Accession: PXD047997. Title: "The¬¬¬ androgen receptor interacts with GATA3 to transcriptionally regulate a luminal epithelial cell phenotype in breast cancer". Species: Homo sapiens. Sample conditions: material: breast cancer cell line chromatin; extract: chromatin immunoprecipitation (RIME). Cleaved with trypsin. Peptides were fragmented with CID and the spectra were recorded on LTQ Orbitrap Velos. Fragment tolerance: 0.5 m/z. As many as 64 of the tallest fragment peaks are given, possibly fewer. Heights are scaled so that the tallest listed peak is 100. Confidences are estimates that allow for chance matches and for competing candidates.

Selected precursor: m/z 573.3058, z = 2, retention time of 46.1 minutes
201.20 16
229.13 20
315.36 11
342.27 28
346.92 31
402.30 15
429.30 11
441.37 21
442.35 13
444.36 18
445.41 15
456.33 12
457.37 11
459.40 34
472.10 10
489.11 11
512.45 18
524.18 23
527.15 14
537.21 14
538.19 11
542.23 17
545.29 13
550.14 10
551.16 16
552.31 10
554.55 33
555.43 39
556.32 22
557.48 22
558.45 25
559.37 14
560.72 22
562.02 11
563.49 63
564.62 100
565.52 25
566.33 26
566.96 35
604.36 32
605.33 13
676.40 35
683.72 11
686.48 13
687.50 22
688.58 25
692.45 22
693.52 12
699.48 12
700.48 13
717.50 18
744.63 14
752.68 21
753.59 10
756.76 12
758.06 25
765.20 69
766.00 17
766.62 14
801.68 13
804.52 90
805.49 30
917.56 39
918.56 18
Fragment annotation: 315.36: y3; 402.30: y4; 604.36: y6; 717.50: y7; 804.52: y8; 917.56: y9; 459.40: y9^2+; 229.13: b2; 342.27: b3; 429.30: b4; 542.23: b5; 201.20: a2 or y2-17; 564.62: prec-18^2+; 605.33: y6 M+1; 805.49: y8 M+1; 918.56: y9 M+1
Peptide: DLISLDSSPAK (confidence 0.99)
PTMs: none | Calculated mass: 1144.5976 Da | Error: -0.5 ppm | Explained intensity: 34% | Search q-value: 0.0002 | Neutral mass: 1144.597 Da | Residues whose order the peaks leave open: D1-L2, D6-S7, P9-K11